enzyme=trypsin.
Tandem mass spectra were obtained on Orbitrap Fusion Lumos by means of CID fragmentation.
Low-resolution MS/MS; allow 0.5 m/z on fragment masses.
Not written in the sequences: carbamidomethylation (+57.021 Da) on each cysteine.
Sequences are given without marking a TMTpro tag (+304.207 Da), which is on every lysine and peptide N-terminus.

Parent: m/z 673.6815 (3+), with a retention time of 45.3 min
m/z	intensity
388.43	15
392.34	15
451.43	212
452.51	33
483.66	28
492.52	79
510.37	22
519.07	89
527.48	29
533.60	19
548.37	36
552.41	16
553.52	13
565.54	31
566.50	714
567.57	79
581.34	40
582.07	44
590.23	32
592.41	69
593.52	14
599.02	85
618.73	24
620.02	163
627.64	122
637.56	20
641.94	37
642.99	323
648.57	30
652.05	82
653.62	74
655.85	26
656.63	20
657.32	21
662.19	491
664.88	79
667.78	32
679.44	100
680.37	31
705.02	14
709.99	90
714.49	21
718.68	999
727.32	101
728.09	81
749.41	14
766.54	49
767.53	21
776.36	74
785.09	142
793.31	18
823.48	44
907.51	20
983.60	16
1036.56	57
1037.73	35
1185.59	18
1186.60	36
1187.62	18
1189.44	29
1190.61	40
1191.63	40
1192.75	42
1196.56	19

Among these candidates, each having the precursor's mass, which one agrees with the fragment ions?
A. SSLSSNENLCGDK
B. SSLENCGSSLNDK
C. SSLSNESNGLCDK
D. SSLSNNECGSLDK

SSLSNNECGSLDK, listed as D.

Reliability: 99%
What each peak is:
451.43: y1
452.51: y1 13C
492.52: y6++
519.07: b7++
566.50: y2
567.57: y2 13C
592.41: b3
593.52: b3 13C
599.02: b8++
627.64: b9++
662.19: b10-H2O++ or y9-H2O++
679.44: y3 or b4
714.49: y10++
718.68: b11-H2O++
727.32: b11++
766.54: y4
767.53: y4 13C
785.09: b12++
823.48: y5
907.51: b6
983.60: y6
1036.56: b7
1037.73: b7 13C
1196.56: b8